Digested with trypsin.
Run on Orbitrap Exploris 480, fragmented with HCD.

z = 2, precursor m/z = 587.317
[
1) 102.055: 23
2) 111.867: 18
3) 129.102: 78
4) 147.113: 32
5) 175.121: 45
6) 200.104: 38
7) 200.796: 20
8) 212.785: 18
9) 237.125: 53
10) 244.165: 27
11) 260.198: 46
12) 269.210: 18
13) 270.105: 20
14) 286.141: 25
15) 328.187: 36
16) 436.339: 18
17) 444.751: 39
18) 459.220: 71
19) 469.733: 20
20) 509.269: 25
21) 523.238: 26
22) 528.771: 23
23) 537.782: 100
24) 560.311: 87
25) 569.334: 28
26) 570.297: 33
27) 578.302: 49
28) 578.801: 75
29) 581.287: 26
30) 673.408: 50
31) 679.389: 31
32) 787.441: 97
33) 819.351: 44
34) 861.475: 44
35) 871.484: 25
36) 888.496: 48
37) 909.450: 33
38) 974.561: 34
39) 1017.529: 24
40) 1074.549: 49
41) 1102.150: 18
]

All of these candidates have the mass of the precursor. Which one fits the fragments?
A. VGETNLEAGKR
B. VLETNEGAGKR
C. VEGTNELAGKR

Option A. Matched b and y ions stand at 11 for A, 3 for B and 8 for C.

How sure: high, 99%
Annotated peaks: y1 = 175.121; y5 = 560.311; y6 = 673.408; y7 = 787.441; y8 = 888.496; y8^2 = 444.751; y9 = 1017.529; y9^2 = 509.269; y10 = 1074.549; y10^2 = 537.782; b3 = 286.141; y10-H2O^2 = 528.771; a2 = 129.102; prec-H2O^2 = 578.302; prec-NH3^2 = 578.801; imm(E) = 102.055